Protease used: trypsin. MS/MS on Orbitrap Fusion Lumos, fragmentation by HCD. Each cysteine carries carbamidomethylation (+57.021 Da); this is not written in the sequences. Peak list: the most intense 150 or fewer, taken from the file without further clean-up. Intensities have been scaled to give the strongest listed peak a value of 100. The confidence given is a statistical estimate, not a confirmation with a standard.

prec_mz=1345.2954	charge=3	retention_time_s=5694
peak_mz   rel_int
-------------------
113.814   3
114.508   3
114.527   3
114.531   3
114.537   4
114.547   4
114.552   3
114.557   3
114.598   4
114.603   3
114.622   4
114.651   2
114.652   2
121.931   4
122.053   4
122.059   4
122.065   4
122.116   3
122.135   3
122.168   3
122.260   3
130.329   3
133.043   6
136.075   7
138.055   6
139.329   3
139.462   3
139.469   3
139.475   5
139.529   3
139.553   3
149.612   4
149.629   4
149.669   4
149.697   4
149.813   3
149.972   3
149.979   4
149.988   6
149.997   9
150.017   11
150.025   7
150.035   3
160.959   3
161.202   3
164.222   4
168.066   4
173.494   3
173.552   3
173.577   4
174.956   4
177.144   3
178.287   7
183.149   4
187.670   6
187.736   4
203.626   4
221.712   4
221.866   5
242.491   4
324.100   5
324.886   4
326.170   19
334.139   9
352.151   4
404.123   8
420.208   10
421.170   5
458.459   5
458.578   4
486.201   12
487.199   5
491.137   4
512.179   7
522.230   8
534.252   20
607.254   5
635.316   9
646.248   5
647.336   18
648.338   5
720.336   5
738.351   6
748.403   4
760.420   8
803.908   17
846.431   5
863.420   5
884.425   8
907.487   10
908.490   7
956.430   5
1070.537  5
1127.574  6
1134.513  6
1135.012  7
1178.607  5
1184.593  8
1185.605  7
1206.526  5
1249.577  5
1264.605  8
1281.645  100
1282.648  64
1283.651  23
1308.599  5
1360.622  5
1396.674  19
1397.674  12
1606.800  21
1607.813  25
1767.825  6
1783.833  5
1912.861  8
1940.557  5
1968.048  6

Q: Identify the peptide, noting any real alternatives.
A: STYCLLNGLTDRDLCELNECPLDPGGYFIINGSEK (secure, 99%)

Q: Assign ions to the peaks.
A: 1281.65 is y12, 1282.65 is y12 M+1, 1607.81 is y15 M+1, 1283.65 is y12 M+2, 1606.80 is y15, 534.25 is y5, 1396.67 is y13, 326.17 is PLD internal, 647.34 is y6, 803.91 is y15^2, 1397.67 is y13 M+1, 486.20 is CPLD internal, 907.49 is y8, 420.21 is y4, 635.32 is PGGYFI internal, 334.14 is b3-H2O, 404.12 is NEC internal, 760.42 is y7, 1184.59 is y11, 1264.61 is y12-NH3, 136.08 is Imm-Y, 512.18 is b4, 908.49 is y8 M+1, 1135.01 is b19^2 M+1, 1185.61 is y11 M+1, 1134.51 is b19^2, 1127.57 is y10, 738.35 is b6, 133.04 is Imm-C(cam), 956.43 is b16^2, 607.25 is b5-H2O, 720.34 is b6-H2O, 648.34 is y6 M+1, 324.10 is YC internal, 352.15 is b3